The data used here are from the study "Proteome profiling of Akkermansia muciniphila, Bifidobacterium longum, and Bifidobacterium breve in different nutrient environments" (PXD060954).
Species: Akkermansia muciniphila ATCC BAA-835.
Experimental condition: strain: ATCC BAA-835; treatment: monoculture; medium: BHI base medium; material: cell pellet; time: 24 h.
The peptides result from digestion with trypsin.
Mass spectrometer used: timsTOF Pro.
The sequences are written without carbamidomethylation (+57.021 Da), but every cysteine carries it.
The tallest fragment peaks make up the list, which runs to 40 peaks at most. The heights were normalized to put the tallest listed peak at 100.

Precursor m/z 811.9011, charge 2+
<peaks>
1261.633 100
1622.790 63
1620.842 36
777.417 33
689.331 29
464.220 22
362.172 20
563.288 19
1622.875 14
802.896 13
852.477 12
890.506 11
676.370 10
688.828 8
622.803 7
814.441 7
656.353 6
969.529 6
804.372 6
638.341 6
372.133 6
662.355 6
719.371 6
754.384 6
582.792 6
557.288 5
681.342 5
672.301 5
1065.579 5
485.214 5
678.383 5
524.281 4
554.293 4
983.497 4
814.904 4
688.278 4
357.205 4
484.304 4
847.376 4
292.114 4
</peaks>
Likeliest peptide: VFDPNCLTIVW(diox)AR
Chance of being right: 0.85
Other possibilities: something else - 0.15
Modified residues: dioxidation on W11
Monoisotopic mass: 1621.7923 Da
Intensity explained: 61%
Bond coverage: 8 of 12
Protein match: Alpha-glucan phosphorylase (Amuc_0235, B2UMC9)
Species: Akkermansia muciniphila
Neutral mass: 1621.788 Da
Peak annotations:
b3	362.172
internal-PNC	372.133
y3	464.220
internal-PNCL	485.214
y4	563.288
y9²⁺	582.792
y10-NH3²⁺	622.803
y5	676.370
y11²⁺	688.828
y6	777.417
prec-H2O²⁺	802.896
y7	890.506
y10	1261.633
prec	1622.790